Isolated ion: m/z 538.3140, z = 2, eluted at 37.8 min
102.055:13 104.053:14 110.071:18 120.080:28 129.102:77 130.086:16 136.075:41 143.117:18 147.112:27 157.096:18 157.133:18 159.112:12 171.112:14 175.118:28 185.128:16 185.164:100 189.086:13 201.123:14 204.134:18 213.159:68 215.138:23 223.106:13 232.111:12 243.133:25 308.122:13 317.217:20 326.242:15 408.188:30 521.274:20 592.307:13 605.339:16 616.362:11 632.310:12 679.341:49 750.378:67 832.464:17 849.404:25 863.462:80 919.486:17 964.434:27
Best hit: VLLASAIC[Carbamidomethyl]TK (confidence 99%)
Calculated monoisotopic mass: 1074.6107 Da
Precursor mass error: +2.5 ppm
Matched intensity: 55%
Cleavages seen: 7 of 9
Protein match: Coatomer subunit delta (LOC116287257, A0A6P8H2C2)
Residues: 2-11
Peak annotations: 129.10 y1-H2O, 130.09 y1-NH3, 147.11 y1, 157.13 int. LA-CO, 185.13 int. LA, 185.16 a2, 213.16 b2, 326.24 b3, 408.19 y3, 521.27 y4, 592.31 y5, 679.34 y6, 750.38 y7, 863.46 y8

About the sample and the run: Organism(s): Actinia fragacea. Recorded for this sample: extract: SDT buffer protein extract, trypsin digest. Protein cleavage by trypsin. Tandem mass spectra were obtained on Q Exactive HF.